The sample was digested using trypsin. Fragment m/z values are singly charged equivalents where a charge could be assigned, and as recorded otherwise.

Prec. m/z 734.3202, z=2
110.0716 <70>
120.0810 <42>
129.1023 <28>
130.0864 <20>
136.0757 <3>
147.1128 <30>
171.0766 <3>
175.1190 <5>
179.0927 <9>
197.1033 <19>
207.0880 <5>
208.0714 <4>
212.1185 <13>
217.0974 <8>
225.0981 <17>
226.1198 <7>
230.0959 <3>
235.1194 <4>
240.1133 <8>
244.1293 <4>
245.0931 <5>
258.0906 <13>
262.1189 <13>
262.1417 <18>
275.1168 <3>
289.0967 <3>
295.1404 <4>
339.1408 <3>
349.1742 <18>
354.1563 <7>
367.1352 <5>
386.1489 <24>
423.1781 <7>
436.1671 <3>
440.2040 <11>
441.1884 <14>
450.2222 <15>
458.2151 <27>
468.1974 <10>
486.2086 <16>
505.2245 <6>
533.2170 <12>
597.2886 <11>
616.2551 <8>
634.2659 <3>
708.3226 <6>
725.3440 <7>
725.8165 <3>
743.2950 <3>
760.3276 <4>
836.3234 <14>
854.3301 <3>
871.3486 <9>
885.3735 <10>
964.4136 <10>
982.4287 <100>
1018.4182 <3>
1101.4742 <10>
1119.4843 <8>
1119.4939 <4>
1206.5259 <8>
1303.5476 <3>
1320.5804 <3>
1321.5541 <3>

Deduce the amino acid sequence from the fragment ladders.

Precursor m/z 734.3202, charge 2+, neutral mass 1466.626 Da.

The y ladder begins at 19.018 (water plus a proton) and is read from the C-terminus:
y1 147.1128: +128.0950 = K
y2 262.1417: +115.0289 = D
y3 349.1742: +87.0325 = S
y4 450.2222: +101.0480 = T
y5 597.2886: +147.0664 = F
y6 725.3440: +128.0554 = Q
y7 885.3735: +160.0295 = C(+57.02)
y8 982.4287: +97.0552 = P
y10 1206.5259: +224.0972 = a gap (could be H + S, in either order)
y11 1320.5804: +114.0545 = N
Going from the last y ion to the whole peptide (MH+): 147.05 = F

b series | from N-terminus | start H+ (1.007):
b2 262.1189: +261.1116 = a gap (could be F + N, in either order)
b4 486.2086: +224.0897 = a gap (could be H + S, in either order)
b6 743.2950: +257.0864 = a gap (could be C(+57.02) + P, or E + Q, in either order)
b7 871.3486: +128.0536 = Q
b8 1018.4182: +147.0696 = F
b9 1119.4843: +101.0661 = T
Subtracting water and the last b ion from MH+: 330.14 = residues left unassigned

Reading, N- to C-terminus: FN[224.0897]PC(+57.02)QFTSDK (unresolved stretches are given as masses).

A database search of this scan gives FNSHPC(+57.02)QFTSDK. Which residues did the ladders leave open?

SH accounts for the 224.0897 gap (calc. 224.091).
Total: 1466.625 Da calculated, 1466.626 Da from the precursor.

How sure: 99%
Fragment assignments: 110.0716 is imm(H), 120.0810 is imm(F), 129.1023 is y_1-18, 130.0864 is y_1-17, 147.1128 is y_1, 197.1033 is internal SH-28, 207.0880 is internal SH-18, 225.0981 is internal SH, 230.0959 is internal PC(+57.02)-28, 235.1194 is internal HP, 244.1293 is y_2-18, 245.0931 is b_2-17, 258.0906 is internal PC(+57.02), 262.1189 is b_2, 262.1417 is y_2, 289.0967 is internal C(+57.02)Q, 339.1408 is internal NSH, 349.1742 is y_3, 386.1489 is internal PC(+57.02)Q, 436.1671 is internal C(+57.02)QF, 450.2222 is y_4, 458.2151 is a_4, 468.1974 is b_4-18, 486.2086 is b_4, 533.2170 is internal PC(+57.02)QF, 597.2886 is y_5, 634.2659 is internal PC(+57.02)QFT, 708.3226 is y_6-17, 725.3440 is y_6, 725.8165 is parent-17^2+, 743.2950 is b_6, 854.3301 is b_7-17, 871.3486 is b_7, 885.3735 is y_7, 964.4136 is y_8-18, 982.4287 is y_8, 1018.4182 is b_8, 1101.4742 is b_9-18, 1119.4843 is b_9, 1206.5259 is y_10, 1303.5476 is y_11-17, 1320.5804 is y_11